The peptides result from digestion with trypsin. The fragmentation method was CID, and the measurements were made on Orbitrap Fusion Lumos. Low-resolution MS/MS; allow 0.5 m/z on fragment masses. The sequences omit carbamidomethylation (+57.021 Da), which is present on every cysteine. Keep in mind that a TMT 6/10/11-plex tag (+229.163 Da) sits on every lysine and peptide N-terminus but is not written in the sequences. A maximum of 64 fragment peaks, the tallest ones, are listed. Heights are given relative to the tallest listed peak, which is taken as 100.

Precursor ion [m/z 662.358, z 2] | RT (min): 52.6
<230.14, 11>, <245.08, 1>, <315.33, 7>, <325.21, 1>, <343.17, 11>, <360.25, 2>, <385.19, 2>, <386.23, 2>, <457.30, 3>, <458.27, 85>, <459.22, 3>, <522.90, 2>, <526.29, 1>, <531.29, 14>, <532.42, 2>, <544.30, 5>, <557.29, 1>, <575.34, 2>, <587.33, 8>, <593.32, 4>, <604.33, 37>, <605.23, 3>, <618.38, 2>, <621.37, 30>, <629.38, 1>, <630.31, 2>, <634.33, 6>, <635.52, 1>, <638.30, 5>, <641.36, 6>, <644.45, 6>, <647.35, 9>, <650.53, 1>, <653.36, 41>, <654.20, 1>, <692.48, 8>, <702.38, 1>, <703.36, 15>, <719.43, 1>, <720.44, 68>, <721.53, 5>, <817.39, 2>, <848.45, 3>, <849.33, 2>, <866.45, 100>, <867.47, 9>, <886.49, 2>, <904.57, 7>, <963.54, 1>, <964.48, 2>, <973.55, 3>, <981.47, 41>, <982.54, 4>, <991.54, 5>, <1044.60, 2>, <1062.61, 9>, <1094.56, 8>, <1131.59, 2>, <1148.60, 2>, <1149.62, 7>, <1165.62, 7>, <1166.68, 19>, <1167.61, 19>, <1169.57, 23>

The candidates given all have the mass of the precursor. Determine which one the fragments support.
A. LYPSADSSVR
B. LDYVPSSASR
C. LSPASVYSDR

The answer is B.

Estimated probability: 0.99
Identified fragments: 343.17 is b1; 458.27 is b2; 459.22 is b2 isotope; 587.33 is y6-NH3; 593.32 is a3; 604.33 is y6; 605.23 is y6 isotope; 621.37 is b3; 653.36 is precursor-H2O++; 692.48 is a4; 703.36 is y7; 720.44 is b4; 721.53 is b4 isotope; 848.45 is y8-H2O; 866.45 is y8; 867.47 is y8 isotope; 886.49 is b6-H2O; 904.57 is b6; 973.55 is b7-H2O; 981.47 is y9; 982.54 is y9 isotope; 991.54 is b7; 1044.60 is b8-H2O; 1062.61 is b8; 1131.59 is b9-H2O; 1149.62 is b9